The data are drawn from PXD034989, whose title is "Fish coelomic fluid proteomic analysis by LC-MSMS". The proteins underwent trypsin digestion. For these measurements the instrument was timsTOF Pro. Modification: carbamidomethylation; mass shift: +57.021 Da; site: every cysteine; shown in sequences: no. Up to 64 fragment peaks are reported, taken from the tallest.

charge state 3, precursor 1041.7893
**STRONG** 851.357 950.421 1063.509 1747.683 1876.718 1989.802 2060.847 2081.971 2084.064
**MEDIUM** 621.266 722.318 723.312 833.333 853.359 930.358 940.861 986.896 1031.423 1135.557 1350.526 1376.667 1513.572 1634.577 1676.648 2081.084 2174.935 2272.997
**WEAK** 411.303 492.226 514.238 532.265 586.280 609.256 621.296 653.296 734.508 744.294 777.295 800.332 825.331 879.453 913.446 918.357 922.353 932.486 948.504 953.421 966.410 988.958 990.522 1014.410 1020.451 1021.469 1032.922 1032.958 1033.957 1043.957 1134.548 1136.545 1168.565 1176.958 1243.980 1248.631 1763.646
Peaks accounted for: 492.226: y4; 621.266: y5; 722.318: y6; 851.357: y7; 950.421: y8; 1063.509: y9; 532.265: y9 2+; 1134.548: y10; 1376.667: y12; 653.296: b6; 800.332: b7; 1350.526: b12; 1513.572: b13; 1676.648: b14; 1747.683: b15; 1876.718: b16; 1989.802: b17; 2060.847: b18; 2272.997: b20; 833.333: y7-H2O; 1014.410: b9-H2O; 1020.451: parent-CH4SO 3+; 1135.557: y10 M+1
Sequence: ITSGYMM[Oxidation]MTGM[Oxidation]NYYAELAIVETECNAK (leaning); else ITSGYMM[Oxidation]M[Oxidation]TGMNYYAELAIVETECNAK (doubtful); else ITSGYM[Oxidation]MMTGM[Oxidation]NYYAELAIVETECNAK (doubtful); else ITSGYMMM[Oxidation]TGM[Oxidation]NYYAELAIVETECNAK (doubtful)
The site of the modification is ambiguous.
Observed mass: 3122.346 Da